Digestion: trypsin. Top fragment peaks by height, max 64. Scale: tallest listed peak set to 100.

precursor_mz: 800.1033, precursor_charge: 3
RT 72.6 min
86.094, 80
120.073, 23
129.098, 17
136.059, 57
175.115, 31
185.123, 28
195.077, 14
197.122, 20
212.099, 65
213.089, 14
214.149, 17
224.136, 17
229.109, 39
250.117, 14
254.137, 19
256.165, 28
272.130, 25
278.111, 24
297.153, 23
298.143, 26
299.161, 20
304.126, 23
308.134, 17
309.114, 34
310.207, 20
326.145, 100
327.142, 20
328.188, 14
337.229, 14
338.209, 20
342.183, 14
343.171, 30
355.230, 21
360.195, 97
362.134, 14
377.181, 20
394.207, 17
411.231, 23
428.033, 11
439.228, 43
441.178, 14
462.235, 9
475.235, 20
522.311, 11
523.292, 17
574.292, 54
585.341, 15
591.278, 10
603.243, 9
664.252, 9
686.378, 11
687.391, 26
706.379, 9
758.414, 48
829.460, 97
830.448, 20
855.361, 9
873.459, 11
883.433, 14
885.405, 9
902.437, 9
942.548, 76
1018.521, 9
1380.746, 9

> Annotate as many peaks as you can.
mz,ion
326.15,PNN internal
360.20,y3
829.46,y8
86.09,imm(L/I)
942.55,y9
212.10,PN internal
574.29,y5
758.41,y7
439.23,PNNI internal
229.11,y4-H2O^2
175.12,y1
343.17,y3-NH3
256.17,IAA internal
687.39,y6
272.13,y2-NH3
278.11,NY internal
355.23,b3
338.21,b3-NH3
475.24,y4
214.15,a2
224.14,b2-H2O
523.29,b5-NH3
585.34,y11^2
250.12,NY-CO internal
328.19,IVD internal
337.23,b3-H2O
342.18,y3-H2O
522.31,b5-H2O
686.38,b6-NH3
462.24,LANY internal
902.44,b8-NH3
1018.52,b9
1380.75,y13

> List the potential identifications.
QLLANYESVPNNIIAAIVDANR - 0.99

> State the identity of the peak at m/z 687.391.
Ion y6 is the peak at m/z 687.391: the last 6 residues (IVDANR), charge 1+.